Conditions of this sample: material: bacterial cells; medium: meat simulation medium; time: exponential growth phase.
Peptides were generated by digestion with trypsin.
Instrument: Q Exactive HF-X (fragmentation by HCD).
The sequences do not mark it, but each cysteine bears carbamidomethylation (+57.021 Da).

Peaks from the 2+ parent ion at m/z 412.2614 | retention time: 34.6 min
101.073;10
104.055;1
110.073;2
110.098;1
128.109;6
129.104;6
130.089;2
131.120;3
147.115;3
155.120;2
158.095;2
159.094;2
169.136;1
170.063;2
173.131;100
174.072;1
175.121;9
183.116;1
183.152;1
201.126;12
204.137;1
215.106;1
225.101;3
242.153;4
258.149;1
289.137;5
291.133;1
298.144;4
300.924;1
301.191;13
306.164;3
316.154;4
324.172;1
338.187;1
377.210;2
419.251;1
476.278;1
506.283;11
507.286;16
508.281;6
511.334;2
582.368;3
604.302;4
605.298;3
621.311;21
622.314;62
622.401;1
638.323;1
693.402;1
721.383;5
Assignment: IQAPIPGK
Probability correct: 90%
Close rivals: -
Modifications: none | Formula: C38H66N10O10 | Calculated monoisotopic mass: 822.4963 Da | Precursor mass error: +14.4 ppm | Cleavages seen: 5 of 7 | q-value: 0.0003 | Neutral mass: 822.508 Da | Order taken from the database: I1-Q2, P4-I5
Interpreted peaks: 147.115 y1; 204.137 y2; 301.191 y3; 511.334 y5; 582.368 y6; 242.153 b2; 129.104 y1-H2O; 130.089 y1-NH3; 693.402 y7-NH3; 101.073 imm Q
Probable second peptide in the scan: TVDSLMR [z=2] - 175.121 y1; 201.126 b2; 306.164 y2; 316.154 b3; 419.251 y3; 506.283 y4; 621.311 y5